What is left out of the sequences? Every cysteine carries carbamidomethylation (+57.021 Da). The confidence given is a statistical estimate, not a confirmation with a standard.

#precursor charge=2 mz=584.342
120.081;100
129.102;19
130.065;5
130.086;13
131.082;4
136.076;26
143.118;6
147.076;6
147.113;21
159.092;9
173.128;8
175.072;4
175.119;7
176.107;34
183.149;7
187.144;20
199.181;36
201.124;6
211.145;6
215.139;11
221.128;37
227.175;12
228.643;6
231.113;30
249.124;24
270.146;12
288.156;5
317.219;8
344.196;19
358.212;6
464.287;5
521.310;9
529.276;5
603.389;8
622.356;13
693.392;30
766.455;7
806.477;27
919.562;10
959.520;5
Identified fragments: Imm-F 120.081 | y1-H2O 129.102 | y1-NH3 130.086 | y1 147.113 | int(TI-CO) 187.144 | int(IL-CO) 199.181 | int(TI) 215.139 | a2 221.128 | int(IL) 227.175 | b2-H2O 231.113 | b2 249.124 | y3 317.219 | b3-H2O 344.196 | y4 464.287 | y5 521.310 | y6 622.356 | y7 693.392 | y8 806.477 | y9 919.562
Peptide: FTILATGFGIK
ID confidence: firm, 99%
PTMs: none
Intensity explained: 71%
Backbone bonds with an ion: 8 of 10
Precursor neutral mass: 1166.669 Da
Residues whose order the peaks leave open: F1-T2, G9-I10

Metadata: Cleavage enzyme: trypsin. Spectra were acquired by HCD fragmentation; the instrument was Q Exactive HF.